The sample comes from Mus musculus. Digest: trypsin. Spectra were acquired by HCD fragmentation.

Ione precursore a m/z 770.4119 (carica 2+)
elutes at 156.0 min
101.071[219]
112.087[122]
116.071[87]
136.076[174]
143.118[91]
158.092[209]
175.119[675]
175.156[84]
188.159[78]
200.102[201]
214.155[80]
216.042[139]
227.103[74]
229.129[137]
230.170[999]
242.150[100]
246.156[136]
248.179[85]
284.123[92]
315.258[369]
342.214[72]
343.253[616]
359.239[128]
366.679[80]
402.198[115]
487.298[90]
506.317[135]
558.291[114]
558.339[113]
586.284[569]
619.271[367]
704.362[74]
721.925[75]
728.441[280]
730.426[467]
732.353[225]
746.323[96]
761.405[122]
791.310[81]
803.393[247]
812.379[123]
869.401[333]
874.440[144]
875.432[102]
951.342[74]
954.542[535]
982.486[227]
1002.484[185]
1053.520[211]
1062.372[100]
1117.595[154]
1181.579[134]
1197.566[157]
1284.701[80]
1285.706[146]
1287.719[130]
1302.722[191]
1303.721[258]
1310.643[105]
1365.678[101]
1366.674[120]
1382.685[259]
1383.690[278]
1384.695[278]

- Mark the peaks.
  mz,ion
175.12,y(1) +R
246.16,y(2) +A
359.24,y(3) +L
487.30,y(4) +Q
558.34,y(5) +A
728.44,y(7) +GL
954.54,y(9) +PE
1197.57,y(10) +Y(ph)
343.25,b(1) +(tmt)-L
586.28,b(2) +Y(ph)
812.38,b(4) +PE
869.40,b(5) +G
982.49,b(6) +L
1053.52,b(7) +A
1181.58,b(8) +Q
158.09,y(1)-NH3
229.13,y(2)-NH3
342.21,y(3)-NH3
315.26,a(1)
558.29,a(2)
761.41,parent-H2O++
200.10,internal-AQ
214.16,internal-QL-CO
227.10,internal-PE
242.15,internal-QL
284.12,internal-PEG
101.07,immonium Q
112.09,immonium R-NH3
136.08,immonium Y
216.04,immonium Y(ph)
230.17,tag ion

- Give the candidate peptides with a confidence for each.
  {"(tmt)-LY(ph)PEGLAQLAR": 0.99}